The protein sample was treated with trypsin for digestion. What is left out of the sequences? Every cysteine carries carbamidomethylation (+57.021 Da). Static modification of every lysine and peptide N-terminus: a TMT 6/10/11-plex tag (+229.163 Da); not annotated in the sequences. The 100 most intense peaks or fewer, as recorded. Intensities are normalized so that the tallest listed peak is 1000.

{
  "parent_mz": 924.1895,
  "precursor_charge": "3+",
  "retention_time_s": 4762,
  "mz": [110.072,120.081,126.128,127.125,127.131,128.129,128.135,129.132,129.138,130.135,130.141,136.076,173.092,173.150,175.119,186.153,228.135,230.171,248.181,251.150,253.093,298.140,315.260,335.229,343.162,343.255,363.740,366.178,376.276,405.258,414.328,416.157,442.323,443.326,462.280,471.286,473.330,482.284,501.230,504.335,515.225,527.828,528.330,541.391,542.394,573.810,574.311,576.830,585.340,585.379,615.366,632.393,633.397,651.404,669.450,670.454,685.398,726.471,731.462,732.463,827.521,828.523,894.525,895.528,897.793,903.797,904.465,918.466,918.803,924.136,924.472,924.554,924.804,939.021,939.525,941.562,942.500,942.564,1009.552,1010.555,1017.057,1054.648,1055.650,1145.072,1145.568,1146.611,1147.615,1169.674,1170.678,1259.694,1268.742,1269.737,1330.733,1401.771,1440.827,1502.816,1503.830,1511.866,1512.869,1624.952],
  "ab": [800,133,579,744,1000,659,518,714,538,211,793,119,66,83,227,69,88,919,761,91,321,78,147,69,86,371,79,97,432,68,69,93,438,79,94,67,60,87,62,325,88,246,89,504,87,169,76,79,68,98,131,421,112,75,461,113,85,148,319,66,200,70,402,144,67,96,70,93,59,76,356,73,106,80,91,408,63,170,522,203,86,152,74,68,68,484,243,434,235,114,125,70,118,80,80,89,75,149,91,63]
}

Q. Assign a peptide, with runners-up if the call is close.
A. {"LVVQGTNIDVTAAIHDYVQQK": 0.99}

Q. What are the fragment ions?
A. 127.131 reporter ion, 230.171 whole tag, 110.072 Imm-H, 130.141 reporter ion, 127.125 reporter ion, 129.132 reporter ion, 128.129 reporter ion, 126.128 reporter ion, 129.138 reporter ion, 1009.552 y6, 128.135 reporter ion, 541.391 b3, 1146.611 y7, 669.450 b4, 442.323 b2, 1169.674 b9, 376.276 y1, 632.393 y3, 941.562 b7, 894.525 y5, 343.255 b1, 504.335 y2, 253.093 int(HD), 731.462 y4, 1147.615 y7 iso1, 1170.678 b9 iso1, 130.135 reporter ion, 1010.555 y6 iso1, 827.521 b6, 942.564 b7 iso1, 573.810 y7^2, 1054.648 b8, 1511.866 b13, 726.471 b5, 315.260 a1, 895.528 y5 iso1, 615.366 y3-17, 1268.742 b10, 136.076 Imm-Y, 1330.733 y9, 1259.694 y8, 670.454 b4 iso1, 633.397 y3 iso1, 366.178 int(IHD), 416.157 int(HDY), 939.525 b16^2 iso1, 251.150 int(IH), 1512.869 b13 iso1, 1502.816 y11, 228.135 int(VQ), 515.225 int(HDYV), 542.394 b3 iso1, 343.162 int(NID), 1401.771 y10, 1440.827 b12, 939.021 b16^2, 443.326 b2 iso1, 574.311 y7^2 iso1, 1503.830 y11 iso1, 1055.650 b8 iso1, 828.523 b6 iso1, 1269.737 b10 iso1, 414.328 a2, 173.092 int(TA), 732.463 y4 iso1, 1624.952 b14

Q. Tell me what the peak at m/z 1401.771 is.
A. Peak at m/z 1401.771, assigned y10: the last 10 residues (AAIHDYVQQK), charge 1+.